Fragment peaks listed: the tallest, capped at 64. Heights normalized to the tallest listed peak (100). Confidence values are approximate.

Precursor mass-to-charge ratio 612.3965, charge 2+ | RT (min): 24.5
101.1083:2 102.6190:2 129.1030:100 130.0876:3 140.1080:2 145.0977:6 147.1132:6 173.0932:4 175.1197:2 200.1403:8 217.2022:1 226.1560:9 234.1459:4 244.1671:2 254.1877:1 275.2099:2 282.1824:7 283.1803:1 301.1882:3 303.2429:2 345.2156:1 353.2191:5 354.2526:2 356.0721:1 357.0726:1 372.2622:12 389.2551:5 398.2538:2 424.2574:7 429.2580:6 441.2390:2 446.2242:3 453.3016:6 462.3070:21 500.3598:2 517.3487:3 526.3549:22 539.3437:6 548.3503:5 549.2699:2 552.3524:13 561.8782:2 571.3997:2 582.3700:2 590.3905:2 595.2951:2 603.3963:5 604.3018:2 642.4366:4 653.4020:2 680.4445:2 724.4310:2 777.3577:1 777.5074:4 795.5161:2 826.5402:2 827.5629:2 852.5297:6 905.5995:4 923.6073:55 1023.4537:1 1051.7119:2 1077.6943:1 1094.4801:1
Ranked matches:
  TAKPK[Propionyl]AAKPKK | 90%
Modified residues: propionylation on K5 | Elemental formula: C56H102N16O14 | Mass error: +1.9 ppm | Matched intensity: 81% | Cleavages seen: 10 of 10 | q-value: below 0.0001 | Measured neutral mass: 1222.778 Da | Order not fixed by the main ion series: none
Fragment ions: 101.1083 imm K, 129.1030 y1-H2O, 130.0876 y1-NH3, 145.0977 a2, 147.1132 y1, 173.0932 b2, 200.1403 int AK, 226.1560 int KP, 254.1877 int PK[Propionyl]-CO, 275.2099 y2, 282.1824 int PK[Propionyl], 283.1803 b3-H2O, 301.1882 b3, 353.2191 int PK[Propionyl]A, 354.2526 y3-H2O, 372.2622 y3, 424.2574 int PK[Propionyl]AA, 462.3070 y8++, 500.3598 y4, 526.3549 y9++, 539.3437 b10++, 552.3524 int PK[Propionyl]AAK, 561.8782 y10++, 571.3997 y5, 582.3700 b5, 603.3963 parent-H2O++, 642.4366 y6, 653.4020 b6, 724.4310 b7, 826.5402 y7, 852.5297 b8, 923.6073 y8, 1051.7119 y9, 1077.6943 b10

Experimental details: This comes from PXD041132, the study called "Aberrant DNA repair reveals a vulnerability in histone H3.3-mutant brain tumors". Species: Homo sapiens. Sample conditions: strain: U2OS; material: cells (histone gel bands from total extract). Proteolysis: trypsin. Recorded with HCD fragmentation (instrument: Q Exactive HF).